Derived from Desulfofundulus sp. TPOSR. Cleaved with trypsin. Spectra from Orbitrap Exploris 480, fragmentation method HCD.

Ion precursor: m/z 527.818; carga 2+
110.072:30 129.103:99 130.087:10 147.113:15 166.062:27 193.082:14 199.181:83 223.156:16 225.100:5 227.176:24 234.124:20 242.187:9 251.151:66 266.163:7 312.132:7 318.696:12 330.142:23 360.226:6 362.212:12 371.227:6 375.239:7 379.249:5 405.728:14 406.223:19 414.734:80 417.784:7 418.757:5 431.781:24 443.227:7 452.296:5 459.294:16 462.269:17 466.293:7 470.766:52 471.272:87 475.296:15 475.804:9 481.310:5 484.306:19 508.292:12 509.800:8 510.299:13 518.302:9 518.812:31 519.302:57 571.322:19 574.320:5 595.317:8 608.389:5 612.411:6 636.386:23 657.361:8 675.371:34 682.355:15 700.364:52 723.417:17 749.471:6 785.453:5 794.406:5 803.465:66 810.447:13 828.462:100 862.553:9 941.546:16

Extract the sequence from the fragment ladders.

The precursor sits at m/z 527.818 with charge 2+, so the neutral mass is 1053.621 Da.

y series (read from the C-terminus; start 19.018, water plus a proton):
y2 193.082: +174.064 = a gap (could be A + C, or S + S, in either order)
y3 330.142: +137.060 = H
y4 443.227: +113.085 = L/I
y5 571.322: +128.095 = K
y6 700.364: +129.042 = E
y7 828.462: +128.098 = K
y8 941.546: +113.084 = L/I
Interval from the last y ion to the full peptide (MH+): 113.08 = L/I

The b series is read from the N-terminus and starts from a proton (1.007):
b2 227.176: +226.169 = possibly L/I + L/I
b ion 612.411: +385.235 = residues not identified by this step
b ion 862.553: +250.142 = a gap (could be H + L/I, in either order)
Step from the final b ion to the whole peptide (MH+ - H2O): 174.07 = a gap (could be A + C, or S + S, in either order)

Together the steps give LLKEKLH<174.064>, with each open stretch written as its mass. Leu and Ile weigh the same, so both are written L.

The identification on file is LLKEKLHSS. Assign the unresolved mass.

174.064 = SS (calculated 174.064)
The peptide's calculated mass is 1053.618 Da.

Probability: 0.99
Marked peaks:
110.072 → imm H
193.082 → y(2)
199.181 → a(2)
223.156 → int LH-CO
225.100 → int HS
227.176 → b(2)
242.187 → int LK
251.151 → int LH
312.132 → y(3)-H2O
330.142 → y(3)
371.227 → int LKE
379.249 → int KLH
405.728 → y(7)-H2O(2+)
406.223 → y(7)-NH3(2+)
414.734 → y(7)(2+)
431.781 → b(7)(2+)
443.227 → y(4)
462.269 → y(8)-H2O(2+)
471.272 → y(8)(2+)
475.296 → b(8)(2+)
508.292 → int EKLH
518.812 → parent-H2O(2+)
519.302 → parent-NH3(2+)
571.322 → y(5)
612.411 → b(5)
682.355 → y(6)-H2O
700.364 → y(6)
810.447 → y(7)-H2O
828.462 → y(7)
862.553 → b(7)
941.546 → y(8)